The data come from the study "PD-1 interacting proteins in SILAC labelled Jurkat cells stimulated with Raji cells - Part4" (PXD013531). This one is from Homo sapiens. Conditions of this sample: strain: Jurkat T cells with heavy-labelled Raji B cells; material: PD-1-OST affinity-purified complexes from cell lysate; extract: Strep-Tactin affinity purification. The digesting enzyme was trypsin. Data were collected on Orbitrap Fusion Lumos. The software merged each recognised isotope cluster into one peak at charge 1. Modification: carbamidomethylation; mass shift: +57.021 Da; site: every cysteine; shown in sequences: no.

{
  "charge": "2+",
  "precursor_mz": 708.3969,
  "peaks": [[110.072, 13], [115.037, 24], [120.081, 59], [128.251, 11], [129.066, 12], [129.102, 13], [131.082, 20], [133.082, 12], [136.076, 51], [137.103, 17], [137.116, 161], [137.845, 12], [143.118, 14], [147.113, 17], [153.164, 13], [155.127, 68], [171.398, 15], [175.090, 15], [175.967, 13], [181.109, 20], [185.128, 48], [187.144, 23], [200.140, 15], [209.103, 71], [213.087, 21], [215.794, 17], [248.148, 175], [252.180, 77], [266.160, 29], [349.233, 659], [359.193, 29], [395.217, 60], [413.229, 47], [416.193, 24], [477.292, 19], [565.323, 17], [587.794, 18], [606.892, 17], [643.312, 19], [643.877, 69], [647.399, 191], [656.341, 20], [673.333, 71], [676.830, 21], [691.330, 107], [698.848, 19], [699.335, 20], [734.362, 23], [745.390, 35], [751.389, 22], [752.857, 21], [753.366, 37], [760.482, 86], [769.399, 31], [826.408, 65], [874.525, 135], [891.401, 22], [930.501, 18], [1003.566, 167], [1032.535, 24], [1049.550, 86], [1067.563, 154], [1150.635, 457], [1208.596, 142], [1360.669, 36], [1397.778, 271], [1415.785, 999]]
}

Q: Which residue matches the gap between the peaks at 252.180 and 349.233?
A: Subtraction gives 97.053, which matches the residue mass of proline (P) (97.053).

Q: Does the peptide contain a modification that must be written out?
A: Yes: a heavy SILAC label on K2 and a heavy SILAC label on K12.

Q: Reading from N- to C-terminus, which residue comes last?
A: Lysine, i.e. K.

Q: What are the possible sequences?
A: EK[Label:13C(6)15N(2)]FENLGIQPPK[Label:13C(6)15N(2)] - 99%

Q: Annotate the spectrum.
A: y1 = 155.127; y2 = 252.180; y3 = 349.233; y4 = 477.292; y6 = 647.399; y7 = 760.482; y8 = 874.525; y9 = 1003.566; y10 = 1150.635; y11(2+) = 643.877; b2 = 266.160; b3 = 413.229; b6 = 769.399; b9 = 1067.563; y1-H2O = 137.116; b2-H2O = 248.148; b3-H2O = 395.217; b6-H2O = 751.389; b9-H2O = 1049.550; precursor = 1415.785; immonium F = 120.081

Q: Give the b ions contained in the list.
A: b2, b3, b6 and b9.

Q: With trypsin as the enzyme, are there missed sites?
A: There are none.